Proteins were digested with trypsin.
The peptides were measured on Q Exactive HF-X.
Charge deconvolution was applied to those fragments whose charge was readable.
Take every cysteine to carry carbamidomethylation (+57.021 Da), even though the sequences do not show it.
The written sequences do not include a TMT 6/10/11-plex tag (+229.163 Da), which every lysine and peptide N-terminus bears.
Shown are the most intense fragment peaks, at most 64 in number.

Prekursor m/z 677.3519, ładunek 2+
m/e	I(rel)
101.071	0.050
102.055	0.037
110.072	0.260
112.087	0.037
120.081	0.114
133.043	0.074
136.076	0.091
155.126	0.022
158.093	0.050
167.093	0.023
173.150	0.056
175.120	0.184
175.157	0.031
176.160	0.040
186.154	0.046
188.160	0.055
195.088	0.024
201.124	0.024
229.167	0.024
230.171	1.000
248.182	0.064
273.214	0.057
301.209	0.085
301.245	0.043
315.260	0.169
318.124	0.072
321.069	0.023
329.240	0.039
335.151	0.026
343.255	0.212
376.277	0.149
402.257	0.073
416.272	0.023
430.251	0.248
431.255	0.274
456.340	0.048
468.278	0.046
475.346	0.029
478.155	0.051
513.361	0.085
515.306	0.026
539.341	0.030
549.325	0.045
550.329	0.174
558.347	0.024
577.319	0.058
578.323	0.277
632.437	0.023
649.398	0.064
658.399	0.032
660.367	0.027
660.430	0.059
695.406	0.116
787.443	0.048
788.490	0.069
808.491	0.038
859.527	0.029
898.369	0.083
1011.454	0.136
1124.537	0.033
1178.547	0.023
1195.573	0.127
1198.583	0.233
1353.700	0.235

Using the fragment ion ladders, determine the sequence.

Precursor record: m/z 677.3519 | charge 2+ | neutral mass 1352.689 Da.

From a start of water plus a proton (19.018), the y ions read from the C-terminal end:
y1 175.120: +156.102 = R
y2 335.151: +160.031 = C(+57.02)
y 898.369: +563.218 = a gap (residues unknown)
y 1011.454: +113.085 = L/I
Whole peptide (MH+) minus the last y ion: 342.24 = L/I with the terminal +229.16

We read the b series from the N-terminus, starting from a proton (1.007):
b1 343.255: +342.248 = L/I with the terminal +229.16
b2 456.340: +113.085 = L/I
b3 513.361: +57.021 = G
b4 660.430: +147.069 = F
b5 788.490: +128.060 = Q
b6 859.527: +71.037 = A
Beyond the last b ion, up to the whole peptide (MH+, less water): 476.16 = a gap (residues unknown)

Between the cleavages of b 859.527 and y 335.151, by the precursor mass: 160.03 = C(+57.02)

The matched sequence, IIGFQACCR, has a theoretical mass of 1352.690 Da. Caveat: nothing in these steps tells L from I.

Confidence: confident, 99%
Assignments: 175.120 y_1, 335.151 y_2, 898.369 y_7, 1011.454 y_8, 343.255 b_1, 456.340 b_2, 513.361 b_3, 660.430 b_4, 788.490 b_5, 859.527 b_6, 158.093 y_1-NH3, 318.124 y_2-NH3, 478.155 y_3-NH3, 315.260 a_1, 632.437 a_4, 1353.700 prec, 101.071 imm. Q, 112.087 imm. R-NH3, 120.081 imm. F, 133.043 imm. C(cam), 230.171 cleaved tag